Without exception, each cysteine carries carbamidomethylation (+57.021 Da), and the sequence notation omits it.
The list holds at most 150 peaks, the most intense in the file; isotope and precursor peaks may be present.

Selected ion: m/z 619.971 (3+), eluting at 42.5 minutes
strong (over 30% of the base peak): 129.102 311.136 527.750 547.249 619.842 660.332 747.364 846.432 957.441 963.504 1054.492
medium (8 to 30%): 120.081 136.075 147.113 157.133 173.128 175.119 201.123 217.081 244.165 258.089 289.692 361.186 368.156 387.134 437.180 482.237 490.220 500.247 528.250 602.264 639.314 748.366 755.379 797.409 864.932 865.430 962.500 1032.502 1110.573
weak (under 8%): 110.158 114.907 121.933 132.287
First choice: AAQQTPSAAGEVSLGEEGR
P(correct): 99%
PTMs: none | Theoretical neutral mass: 1856.8864 Da | Matched intensity: 35% | Bond coverage: 10 of 18 | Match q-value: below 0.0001
Peak labels:
- y1, 175.119
- y3, 361.186
- b5-H2O, 482.237
- y4, 490.220
- b5, 500.247
- y5, 547.249
- y6, 660.332
- y7, 747.364
- y7 13C, 748.366
- b8, 755.379
- y8, 846.432
- y10, 1032.502

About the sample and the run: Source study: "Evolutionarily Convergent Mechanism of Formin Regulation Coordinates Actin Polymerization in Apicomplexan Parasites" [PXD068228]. Source organism: Toxoplasma gondii ME49. Sample details: strain: ME49; extract: in-gel tryptic digest. Proteins were proteolysed with trypsin. Tandem mass spectra were obtained on Orbitrap Eclipse.